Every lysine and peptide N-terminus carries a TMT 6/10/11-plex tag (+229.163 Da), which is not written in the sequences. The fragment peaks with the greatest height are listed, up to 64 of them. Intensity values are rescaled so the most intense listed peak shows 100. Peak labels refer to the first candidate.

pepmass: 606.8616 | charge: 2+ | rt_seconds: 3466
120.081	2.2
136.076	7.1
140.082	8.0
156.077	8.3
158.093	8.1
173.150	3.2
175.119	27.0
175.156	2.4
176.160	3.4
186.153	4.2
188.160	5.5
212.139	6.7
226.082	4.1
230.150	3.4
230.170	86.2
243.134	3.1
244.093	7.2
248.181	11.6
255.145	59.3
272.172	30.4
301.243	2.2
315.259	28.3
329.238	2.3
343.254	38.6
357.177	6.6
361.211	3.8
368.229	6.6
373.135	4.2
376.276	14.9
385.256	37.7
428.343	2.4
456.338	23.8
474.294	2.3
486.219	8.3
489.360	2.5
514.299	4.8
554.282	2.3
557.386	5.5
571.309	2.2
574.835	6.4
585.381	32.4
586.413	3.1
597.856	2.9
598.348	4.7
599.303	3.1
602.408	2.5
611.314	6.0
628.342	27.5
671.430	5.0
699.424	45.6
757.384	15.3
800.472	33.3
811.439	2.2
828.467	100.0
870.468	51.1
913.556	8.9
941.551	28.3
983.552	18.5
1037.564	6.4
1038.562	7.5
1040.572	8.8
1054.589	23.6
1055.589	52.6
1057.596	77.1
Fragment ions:
175.12: y1
272.17: y2
385.26: y3
514.30: y4
628.34: y5
757.38: y6
870.47: y7
343.25: b1
456.34: b2
585.38: b3
699.42: b4
828.47: b5
941.55: b6
158.09: y1-NH3
255.15: y2-NH3
368.23: y3-NH3
611.31: y5-NH3
811.44: b5-NH3
315.26: a1
428.34: a2
557.39: a3
671.43: a4
800.47: a5
913.56: a6
597.86: prec-H2O 2+
598.35: prec-NH3 2+
226.08: int EN-H2O
243.13: int LE
244.09: int EN
357.18: int LEN
373.14: int ENE
486.22: int LENE
230.17: cleaved tag
ID: ILENELPR - 99%
Error: +0.8 ppm; Explained intensity: 71%; Cleavages seen: 7 of 7; Observed mass: 1211.709 Da; Order not shown by the fragments: none

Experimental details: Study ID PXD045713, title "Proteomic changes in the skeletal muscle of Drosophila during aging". Sampled organism(s): Drosophila melanogaster. Sample conditions: run type: fraction series; strain: w1118; material: thorax (skeletal muscle), male; mixed conditions: age 1 week and 8 weeks; fraction: 15. The protease used was trypsin. Tandem mass spectra were obtained on Orbitrap Fusion by means of HCD fragmentation.